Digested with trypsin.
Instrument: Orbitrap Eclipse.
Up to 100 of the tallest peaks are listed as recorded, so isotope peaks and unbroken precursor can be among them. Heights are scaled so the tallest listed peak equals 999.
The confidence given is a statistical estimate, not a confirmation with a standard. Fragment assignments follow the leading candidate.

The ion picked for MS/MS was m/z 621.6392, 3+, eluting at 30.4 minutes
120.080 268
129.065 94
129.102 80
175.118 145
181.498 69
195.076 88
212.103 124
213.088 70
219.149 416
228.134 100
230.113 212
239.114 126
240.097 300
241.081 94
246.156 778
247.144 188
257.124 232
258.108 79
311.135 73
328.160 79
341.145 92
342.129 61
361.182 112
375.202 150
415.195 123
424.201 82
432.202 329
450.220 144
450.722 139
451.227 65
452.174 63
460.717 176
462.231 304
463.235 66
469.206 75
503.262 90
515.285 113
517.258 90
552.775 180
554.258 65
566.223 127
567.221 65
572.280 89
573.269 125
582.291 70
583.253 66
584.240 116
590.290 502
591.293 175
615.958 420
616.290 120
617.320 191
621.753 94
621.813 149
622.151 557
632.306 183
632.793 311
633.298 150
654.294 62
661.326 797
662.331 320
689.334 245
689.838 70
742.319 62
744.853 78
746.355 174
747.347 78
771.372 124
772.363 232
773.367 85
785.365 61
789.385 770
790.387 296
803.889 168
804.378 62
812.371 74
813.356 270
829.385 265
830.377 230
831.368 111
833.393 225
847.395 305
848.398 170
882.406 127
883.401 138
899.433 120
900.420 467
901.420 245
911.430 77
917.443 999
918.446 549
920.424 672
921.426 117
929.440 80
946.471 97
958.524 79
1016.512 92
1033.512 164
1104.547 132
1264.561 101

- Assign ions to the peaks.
  175.118: y1, 246.156: y2, 361.182: y3, 462.231: y4, 590.290: y5, 661.326: y6, 789.385: y7, 917.443: y8, 1016.512: y9, 744.853: y13^2+, 247.144: b2, 375.202: b3, 503.262: b4, 632.306: b5, 847.395: b7, 946.471: b8, 572.280: y5-H2O, 771.372: y7-H2O, 772.363: y7-NH3, 899.433: y8-H2O, 900.420: y8-NH3, 450.220: y8-H2O^2+, 829.385: b7-H2O, 929.440: b8-NH3, 219.149: a2, 615.958: parent-NH3^3+, 212.103: internal QT-H2O, 228.134: internal VQ, 230.113: internal QT, 257.124: internal QQ, 328.160: internal QQA, 120.080: immonium F, 450.722: y8-H2O^2+ iso1, 451.227: y8-H2O^2+ iso2, 463.235: y4 iso1, 591.293: y5 iso1, 616.290: parent-NH3^3+ iso1, 662.331: y6 iso1, 773.367: y7-NH3 iso1, 790.387: y7 iso1, 848.398: b7 iso1, 901.420: y8-NH3 iso1, 918.446: y8 iso1

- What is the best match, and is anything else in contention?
  FVQQENTVQQAQTDAR - 99%
Another precursor seems to contribute: QETQLC[Carbamidomethyl]AISSEGKPC[Carbamidomethyl]R [z=3] - 258.108: b2, 432.202: y3, 617.320: y5, 831.368: b7, 833.393: y7, 920.424: y8, 1033.512: y9, 1104.547: y10